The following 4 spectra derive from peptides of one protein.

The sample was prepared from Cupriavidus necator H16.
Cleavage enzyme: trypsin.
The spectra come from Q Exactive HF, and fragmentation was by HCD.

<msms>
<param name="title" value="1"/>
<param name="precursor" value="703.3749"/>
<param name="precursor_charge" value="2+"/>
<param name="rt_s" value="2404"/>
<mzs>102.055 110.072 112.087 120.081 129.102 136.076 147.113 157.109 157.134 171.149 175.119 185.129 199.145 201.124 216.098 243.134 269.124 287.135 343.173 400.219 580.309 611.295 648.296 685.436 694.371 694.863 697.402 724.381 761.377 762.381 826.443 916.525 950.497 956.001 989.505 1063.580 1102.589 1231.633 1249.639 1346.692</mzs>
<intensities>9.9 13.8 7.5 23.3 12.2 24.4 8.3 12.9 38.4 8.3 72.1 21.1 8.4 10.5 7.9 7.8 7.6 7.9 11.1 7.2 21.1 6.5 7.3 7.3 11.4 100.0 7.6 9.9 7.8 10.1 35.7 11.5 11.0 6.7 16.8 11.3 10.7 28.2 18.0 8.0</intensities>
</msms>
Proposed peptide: RGEIGALEYLER
Reliability: 99%
Ion assignments: {"175.119": "y1", "580.309": "y4", "950.497": "y8", "1063.580": "y9", "1249.639": "y11", "343.173": "b3", "697.402": "b7", "826.443": "b8", "989.505": "b9", "1102.589": "b10", "1231.633": "b11", "157.109": "y1-H2O", "287.135": "y2-NH3", "400.219": "y3-NH3", "694.371": "precursor-H2O^2+", "694.863": "precursor-NH3^2+", "157.134": "AL-CO internal", "185.129": "AL internal", "243.134": "EI internal", "102.055": "imm. E", "112.087": "imm. R-NH3", "136.076": "imm. Y"}

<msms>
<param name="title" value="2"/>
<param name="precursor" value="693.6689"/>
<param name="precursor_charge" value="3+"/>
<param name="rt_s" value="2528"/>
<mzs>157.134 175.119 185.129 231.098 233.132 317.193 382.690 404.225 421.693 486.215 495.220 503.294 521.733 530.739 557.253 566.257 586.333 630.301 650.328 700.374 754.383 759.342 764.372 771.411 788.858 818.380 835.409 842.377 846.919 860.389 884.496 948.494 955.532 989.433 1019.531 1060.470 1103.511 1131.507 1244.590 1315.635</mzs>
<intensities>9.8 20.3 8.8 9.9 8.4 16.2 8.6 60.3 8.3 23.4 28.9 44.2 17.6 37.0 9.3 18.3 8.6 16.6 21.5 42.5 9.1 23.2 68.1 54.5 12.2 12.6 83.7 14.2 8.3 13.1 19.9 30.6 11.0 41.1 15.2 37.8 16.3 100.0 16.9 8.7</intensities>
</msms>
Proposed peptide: TRGWEETEAALANM[Oxidation]VSAAR
Reliability: 99%
Ion assignments: {"175.119": "y1", "317.193": "y3", "404.225": "y4", "503.294": "y5", "650.328": "y6", "764.372": "y7", "382.690": "y7^2+", "835.409": "y8", "948.494": "y9", "1019.531": "y10", "630.301": "b5", "759.342": "b6", "860.389": "b7", "989.433": "b8", "495.220": "b8^2+", "1060.470": "b9", "530.739": "b9^2+", "1131.507": "b10", "566.257": "b10^2+", "1244.590": "b11", "1315.635": "b12", "788.858": "b14^2+", "586.333": "y6-CH4SO", "700.374": "y7-CH4SO", "771.411": "y8-CH4SO", "818.380": "y8-NH3", "884.496": "y9-CH4SO", "955.532": "y10-CH4SO", "842.377": "b7-H2O", "421.693": "b7-H2O^2+", "486.215": "b8-H2O^2+", "521.733": "b9-H2O^2+", "557.253": "b10-H2O^2+", "1103.511": "a10", "157.134": "AL-CO internal", "185.129": "AL internal", "231.098": "ET internal"}

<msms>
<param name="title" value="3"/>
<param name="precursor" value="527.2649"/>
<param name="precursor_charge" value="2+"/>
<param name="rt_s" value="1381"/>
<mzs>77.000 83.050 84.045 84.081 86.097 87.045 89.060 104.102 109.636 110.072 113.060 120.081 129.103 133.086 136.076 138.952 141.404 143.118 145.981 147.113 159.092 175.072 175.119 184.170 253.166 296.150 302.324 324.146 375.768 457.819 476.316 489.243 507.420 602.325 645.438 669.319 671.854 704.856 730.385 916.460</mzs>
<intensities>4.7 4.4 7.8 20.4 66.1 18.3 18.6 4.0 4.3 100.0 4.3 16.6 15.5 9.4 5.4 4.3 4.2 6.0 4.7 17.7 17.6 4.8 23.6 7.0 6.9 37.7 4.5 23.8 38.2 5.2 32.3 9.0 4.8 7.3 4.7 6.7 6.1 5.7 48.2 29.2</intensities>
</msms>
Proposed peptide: HWQLQADR
Reliability: 99%
Ion assignments: {"175.119": "y1", "489.243": "y4", "602.325": "y5", "730.385": "y6", "916.460": "y7", "324.146": "b2", "296.150": "a2", "84.045": "imm. Q-NH3", "86.097": "imm. L/I", "110.072": "imm. H", "159.092": "imm. W"}

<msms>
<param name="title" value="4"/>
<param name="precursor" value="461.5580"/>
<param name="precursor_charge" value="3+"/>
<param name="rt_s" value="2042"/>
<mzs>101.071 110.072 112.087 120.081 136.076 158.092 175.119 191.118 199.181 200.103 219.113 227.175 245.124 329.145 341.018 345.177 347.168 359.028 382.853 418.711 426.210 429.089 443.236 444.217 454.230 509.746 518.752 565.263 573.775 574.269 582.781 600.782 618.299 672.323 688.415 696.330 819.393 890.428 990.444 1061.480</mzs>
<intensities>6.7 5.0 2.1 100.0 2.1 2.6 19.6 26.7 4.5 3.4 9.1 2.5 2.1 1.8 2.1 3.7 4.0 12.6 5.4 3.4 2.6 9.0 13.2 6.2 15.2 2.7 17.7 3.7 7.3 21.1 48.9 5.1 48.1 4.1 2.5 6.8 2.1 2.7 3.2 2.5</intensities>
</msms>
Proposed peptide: FAQEAFWRGDR
Reliability: 99%
Ion assignments: {"175.119": "y1", "345.177": "y5^2+", "418.711": "y6^2+", "454.230": "y7^2+", "582.781": "y9^2+", "618.299": "y10^2+", "219.113": "b2", "347.168": "b3", "518.752": "b8^2+", "158.092": "y1-NH3", "672.323": "y5-NH3", "819.393": "y6-NH3", "890.428": "y7-NH3", "573.775": "y9-H2O^2+", "574.269": "y9-NH3^2+", "509.746": "b8-H2O^2+", "191.118": "a2", "200.103": "AQ internal", "329.145": "AQE internal", "101.071": "imm. Q", "112.087": "imm. R-NH3", "120.081": "imm. F"}

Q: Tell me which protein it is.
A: 5-methyltetrahydropteroyltriglutamate--homocysteine methyltransferase (metE, Q0K0V6).

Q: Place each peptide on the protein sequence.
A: FAQEAFWRGDR (20-30), HWQLQADR (46-53), RGEIGALEYLER (450-461), TRGWEETEAALANMVSAAR (731-749).

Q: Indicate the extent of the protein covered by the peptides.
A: Of the 792 residues in the protein, the peptides cover 50, or 6%.